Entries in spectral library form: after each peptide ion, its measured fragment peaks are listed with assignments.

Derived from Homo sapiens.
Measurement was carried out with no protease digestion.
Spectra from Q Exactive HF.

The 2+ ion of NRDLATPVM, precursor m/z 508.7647
72.082 36 (imm V)
74.061 15 (imm T)
74.097 6
83.709 7
83.716 17
84.045 10
84.082 45
86.097 57 (imm L/I)
100.113 7
102.056 10
104.054 20 (imm M)
110.072 29
115.087 6
120.081 26
129.103 56
130.794 6
130.802 14
130.809 10
132.102 6
133.032 16
150.059 48 (y1)
166.087 6
169.134 52 (int. PV-28)
182.082 6
197.129 38 (int. PV)
249.127 8 (y2)
271.152 26 (b2)
327.172 9 (b6-18(2+))
346.181 28 (y3)
375.699 12 (b7-18(2+))
387.106 6
394.223 15
499.262 8 (b4)
570.301 30 (b5)
627.318 33
643.354 26 (a6)
653.338 95 (b6-18)
671.348 100 (b6)
839.479 31 (a8)
867.467 17 (b8)
Match confidence: very high, 99%

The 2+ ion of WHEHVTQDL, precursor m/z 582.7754
83.721 100
84.045 37 (imm E-18)
84.082 20
86.097 91 (imm L/I)
101.072 38 (imm Q)
129.103 20
130.769 17
130.781 14
130.794 38
130.809 90
130.817 42
132.102 28 (y1)
138.998 14
159.092 72 (imm W)
201.124 26
202.035 14
208.946 53
224.119 17
230.114 32
234.889 14
244.094 18
247.130 26 (y2)
248.674 16
249.276 13
267.109 17
324.146 43 (b2)
345.142 23 (int. TQD)
357.179 17 (y3-18)
431.761 18
453.189 30 (b3)
454.992 16
523.234 33
573.221 25
580.454 18
590.247 24 (b4)
606.991 20
689.318 30 (b5)
693.898 20
728.529 25
1053.814 30
Match confidence: very high, 99%

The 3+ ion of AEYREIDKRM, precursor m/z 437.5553
98.985 2
102.056 3 (imm E)
120.081 3
129.103 10
130.731 2
130.743 1
136.076 3 (imm Y)
145.065 2
155.082 3
166.087 2
173.092 7 (a2)
182.081 2
201.087 4 (b2)
314.219 2
393.655 1
434.255 10 (y3)
549.282 3 (y4)
554.792 1
556.292 2
618.251 2
621.313 1
649.297 2 (b5)
676.346 2
677.326 7
693.246 1
730.400 5
784.441 4
806.368 5
816.474 2
858.494 2
875.457 4
875.522 100
979.532 4
1092.554 2 (y8-18)
1110.574 29 (y8)
1179.614 2
1221.603 6 (y9-18)
1239.615 18 (y9)
1310.665 10
1311.576 5
Match confidence: very high, 99%